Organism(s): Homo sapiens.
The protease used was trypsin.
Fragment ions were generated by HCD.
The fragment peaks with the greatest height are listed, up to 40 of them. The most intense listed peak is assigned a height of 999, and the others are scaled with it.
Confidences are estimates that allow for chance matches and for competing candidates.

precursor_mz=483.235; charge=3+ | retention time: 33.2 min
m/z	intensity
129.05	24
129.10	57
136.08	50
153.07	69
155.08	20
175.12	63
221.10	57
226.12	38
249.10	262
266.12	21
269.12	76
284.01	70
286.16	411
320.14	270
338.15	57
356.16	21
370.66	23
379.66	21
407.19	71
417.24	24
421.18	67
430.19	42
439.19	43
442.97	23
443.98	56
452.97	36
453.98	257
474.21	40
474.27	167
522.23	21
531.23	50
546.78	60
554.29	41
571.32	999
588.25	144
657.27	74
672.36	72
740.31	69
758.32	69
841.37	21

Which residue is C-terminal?
Arginine, symbol R.

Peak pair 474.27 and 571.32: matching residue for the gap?
With a residue mass of 97.05, proline (P) matches the gap of 97.05.

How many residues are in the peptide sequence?
Its length is 15 residues.

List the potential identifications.
(pyro)-QHAPGGGSTTPGLER - 99%

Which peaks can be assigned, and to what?
571.32: y5
286.16: y5^2
320.14: b3
249.10: b2
474.27: y4
588.25: b7
269.12: internal PGGG
657.27: b8-H2O
672.36: y6
758.32: b9-H2O
175.12: y1
221.10: a2
338.15: b8^2
531.23: b6
439.19: b10^2
430.19: b10-H2O^2
554.29: y5-NH3
474.21: b5
226.12: internal APG
417.24: y3
266.12: b6^2
356.16: internal PGGGS
379.66: b9-H2O^2
155.08: internal PG

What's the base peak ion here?
The ion y5 gives the peak at m/z 571.32; it corresponds to the last 5 residues (PGLER), charge 1+.

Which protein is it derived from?
NUAK family SNF1-like kinase 2 (NUAK2, Q9H093), residues 356 to 370.

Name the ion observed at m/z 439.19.
m/z 439.19 = b10^2; the first 10 residues (QHAPGGGSTT), charge 2+.

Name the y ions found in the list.
y1, y3, y4, y5 and y6.